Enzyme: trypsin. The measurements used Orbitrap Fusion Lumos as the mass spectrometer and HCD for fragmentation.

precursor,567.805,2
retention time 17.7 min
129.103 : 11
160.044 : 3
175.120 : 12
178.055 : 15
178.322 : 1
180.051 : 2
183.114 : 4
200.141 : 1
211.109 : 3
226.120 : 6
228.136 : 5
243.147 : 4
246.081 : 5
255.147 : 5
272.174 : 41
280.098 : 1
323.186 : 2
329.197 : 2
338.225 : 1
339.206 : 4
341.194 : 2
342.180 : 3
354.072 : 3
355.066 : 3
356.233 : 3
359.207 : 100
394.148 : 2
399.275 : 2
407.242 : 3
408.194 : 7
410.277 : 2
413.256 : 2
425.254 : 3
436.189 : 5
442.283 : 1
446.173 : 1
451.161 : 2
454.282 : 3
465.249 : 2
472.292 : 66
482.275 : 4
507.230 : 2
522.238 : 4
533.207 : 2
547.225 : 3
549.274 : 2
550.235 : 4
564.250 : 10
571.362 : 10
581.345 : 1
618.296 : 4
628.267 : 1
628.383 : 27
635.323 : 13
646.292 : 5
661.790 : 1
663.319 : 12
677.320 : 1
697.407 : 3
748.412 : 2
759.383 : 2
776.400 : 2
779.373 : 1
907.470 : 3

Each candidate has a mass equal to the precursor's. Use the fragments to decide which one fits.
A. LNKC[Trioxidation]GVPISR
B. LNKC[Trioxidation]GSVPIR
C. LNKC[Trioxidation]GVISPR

C fits best. b and y ions matched in the spectrum: 11 for A, 9 for B and 14 for C.

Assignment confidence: fairly high
What each peak is: 359.21 = y3; 472.29 = y4; 272.17 = y2; 628.38 = y6; 635.32 = a6; 663.32 = b6; 175.12 = y1; 564.25 = b5; 571.36 = y5; 228.14 = b2; 255.15 = y2-NH3; 436.19 = internal KC[Trioxidation]GV; 646.29 = b6-NH3; 243.15 = internal NK; 339.21 = b3-NH3; 356.23 = b3; 211.11 = b2-NH3; 907.47 = y8; 547.23 = b5-NH3; 454.28 = y4-H2O; 342.18 = y3-NH3; 451.16 = internal NKC[Trioxidation]G; 748.41 = a7; 776.40 = b7; 507.23 = b4; 341.19 = y3-H2O; 759.38 = b7-NH3; 200.14 = a2; 338.23 = b3-H2O; 779.37 = y7; 280.10 = internal KC[Trioxidation]